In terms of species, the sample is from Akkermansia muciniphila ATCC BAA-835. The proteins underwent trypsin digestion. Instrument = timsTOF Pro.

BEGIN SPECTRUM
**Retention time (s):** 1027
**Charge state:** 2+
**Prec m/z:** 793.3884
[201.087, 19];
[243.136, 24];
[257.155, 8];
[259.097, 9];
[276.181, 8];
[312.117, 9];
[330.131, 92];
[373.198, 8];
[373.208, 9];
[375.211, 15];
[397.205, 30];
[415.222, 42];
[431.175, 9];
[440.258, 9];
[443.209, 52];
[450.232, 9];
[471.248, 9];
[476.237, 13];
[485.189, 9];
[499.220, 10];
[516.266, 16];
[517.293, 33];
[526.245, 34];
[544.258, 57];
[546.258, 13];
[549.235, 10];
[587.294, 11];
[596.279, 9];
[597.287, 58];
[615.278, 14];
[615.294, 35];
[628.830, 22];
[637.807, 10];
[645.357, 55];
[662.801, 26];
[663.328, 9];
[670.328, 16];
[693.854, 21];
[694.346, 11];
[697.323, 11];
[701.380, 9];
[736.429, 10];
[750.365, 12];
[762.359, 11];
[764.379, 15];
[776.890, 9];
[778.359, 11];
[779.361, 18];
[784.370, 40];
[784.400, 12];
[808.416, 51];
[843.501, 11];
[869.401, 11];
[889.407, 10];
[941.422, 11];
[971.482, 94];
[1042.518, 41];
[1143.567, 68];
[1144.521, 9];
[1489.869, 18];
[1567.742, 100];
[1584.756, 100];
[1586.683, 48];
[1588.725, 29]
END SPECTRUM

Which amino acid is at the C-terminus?
Lysine, K.

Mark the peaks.
b2: 201.09
EL internal: 243.14
b3-H2O: 312.12
b3: 330.13
b4: 443.21
TAYY internal: 499.22
a5: 516.27
y4: 517.29
b5-H2O: 526.25
b5: 544.26
b6-H2O: 597.29
b6: 615.29
y10++: 628.83
y5: 645.36
a7: 750.37
b7: 778.36
y6: 808.42
b8: 941.42
y7: 971.48
y8: 1042.52
y9: 1143.57

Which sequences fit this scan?
1. AEELTAYYQELQK: confident, 99%

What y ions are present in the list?
y4, y5, y6, y7, y8, y9 and y10.

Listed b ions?
b2, b3, b4, b5, b6, b7 and b8.

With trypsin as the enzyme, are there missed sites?
None present.

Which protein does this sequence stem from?
Enolase (eno_2, A0A6N2VIF9), residues 272 to 284; the same sequence is also encoded elsewhere (other genes: 1).